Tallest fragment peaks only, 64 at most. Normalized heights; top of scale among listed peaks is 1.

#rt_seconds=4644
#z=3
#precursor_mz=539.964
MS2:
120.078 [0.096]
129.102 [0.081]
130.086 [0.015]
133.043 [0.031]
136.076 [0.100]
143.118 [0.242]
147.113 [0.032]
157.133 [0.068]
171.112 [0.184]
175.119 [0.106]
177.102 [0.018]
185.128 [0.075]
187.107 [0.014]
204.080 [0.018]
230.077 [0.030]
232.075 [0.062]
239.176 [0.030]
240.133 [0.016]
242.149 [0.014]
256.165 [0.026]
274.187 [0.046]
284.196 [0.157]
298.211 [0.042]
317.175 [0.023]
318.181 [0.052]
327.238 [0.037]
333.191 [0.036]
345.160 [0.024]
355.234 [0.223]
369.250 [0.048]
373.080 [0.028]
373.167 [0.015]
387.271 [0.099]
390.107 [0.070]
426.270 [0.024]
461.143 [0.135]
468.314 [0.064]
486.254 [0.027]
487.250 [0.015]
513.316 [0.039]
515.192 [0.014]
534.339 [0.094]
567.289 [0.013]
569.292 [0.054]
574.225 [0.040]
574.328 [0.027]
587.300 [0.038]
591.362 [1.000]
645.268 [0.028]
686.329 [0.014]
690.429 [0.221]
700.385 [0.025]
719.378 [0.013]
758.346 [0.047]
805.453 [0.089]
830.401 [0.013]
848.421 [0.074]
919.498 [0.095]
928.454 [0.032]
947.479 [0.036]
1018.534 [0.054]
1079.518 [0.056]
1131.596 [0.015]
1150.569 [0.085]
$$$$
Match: AVLAIAC[+57.0215]NDVGFLVR (prob. 0.99)
Share of listed intensity explained: 75%
Bonds covered: 12 of 14
Precursor neutral mass: 1616.870 Da
Residues whose order the peaks leave open: A1-V2, A6-C7
Peak identities: y1 (175.119), y2 (274.187), y3 (387.271), y4 (534.339), y5 (591.362), y6 (690.429), y7 (805.453), y8 (919.498), y10 (1150.569), b2 (171.112), b3 (284.196), b4 (355.234), b5 (468.314), b9 (928.454), y5-17 (574.328), a2 (143.118), a4 (327.238), internal-LA-28 (157.133), internal-LA (185.128), internal-AC[+57.0215]-28 (204.080), internal-ND (230.077), internal-AC[+57.0215] (232.075), internal-AIA (256.165), internal-LAI (298.211), internal-GFL (318.181), internal-IAC[+57.0215] (345.160), internal-LAIA (369.250), internal-C[+57.0215]ND (390.107), internal-AC[+57.0215]ND (461.143), immonium C(cam) (133.043)

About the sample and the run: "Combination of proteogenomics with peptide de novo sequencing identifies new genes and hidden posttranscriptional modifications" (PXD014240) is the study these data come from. The material is from Sordaria macrospora. Experimental condition: strain: R19027 (wild type); genotype: wild type; genome: PRJNA391581; material: mycelium; time: 7 days; medium: BMM liquid medium; method: trypsin digestion, pH 8. Enzyme: trypsin.